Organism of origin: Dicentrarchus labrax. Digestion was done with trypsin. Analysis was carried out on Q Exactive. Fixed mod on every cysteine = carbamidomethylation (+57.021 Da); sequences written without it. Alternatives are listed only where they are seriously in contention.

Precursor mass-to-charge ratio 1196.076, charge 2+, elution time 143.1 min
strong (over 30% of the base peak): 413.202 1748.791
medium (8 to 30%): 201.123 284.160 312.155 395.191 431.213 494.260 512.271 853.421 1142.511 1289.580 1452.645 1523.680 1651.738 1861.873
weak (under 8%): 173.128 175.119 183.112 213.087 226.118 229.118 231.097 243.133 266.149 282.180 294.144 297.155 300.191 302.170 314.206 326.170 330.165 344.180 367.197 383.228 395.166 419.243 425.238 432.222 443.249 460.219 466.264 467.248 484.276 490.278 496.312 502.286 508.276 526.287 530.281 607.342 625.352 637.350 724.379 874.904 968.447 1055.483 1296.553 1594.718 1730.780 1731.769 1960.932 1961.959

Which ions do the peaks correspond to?
y1+ at 175.119 | y3+ at 419.243 | y4+ at 490.278 | y5+ at 637.350 | y6+ at 724.379 | y7+ at 853.421 | y8+ at 968.447 | y9+ at 1055.483 | y10+ at 1142.511 | y11+ at 1289.580 | y12+ at 1452.645 | y13+ at 1523.680 | y14+ at 1594.718 | y15+ at 1651.738 | y16+ at 1748.791 | y16++ at 874.904 | y17+ at 1861.873 | y18+ at 1960.932 | b2+ at 231.097 | b3+ at 330.165 | b4+ at 431.213 | b5+ at 530.281 | y16-H2O+ at 1730.780 | y16-NH3+ at 1731.769 | b2-H2O+ at 213.087 | b3-H2O+ at 312.155 | b4-H2O+ at 413.202 | b5-H2O+ at 512.271 | b6-H2O+ at 625.352 | a3+ at 302.170 | a5+ at 502.286 | internal TV-CO at 173.128 | internal TV-H2O at 183.112 | internal TV at 201.123 | internal PGA at 226.118 | internal VTV-H2O at 282.180 | internal PGAA at 297.155 | internal VTV at 300.191 | internal TVL at 314.206 | internal PGAAY at 460.219

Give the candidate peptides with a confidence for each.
{"ETVTVLPGAAYFSSDESFAMIR": "99%"}

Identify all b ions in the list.
b2, b3, b4 and b5.

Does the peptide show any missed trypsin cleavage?
The peptide contains none.

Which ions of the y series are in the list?
y1, y3, y4, y5, y6, y7, y8, y9, y10, y11, y12, y13, y14, y15, y16, y17 and y18.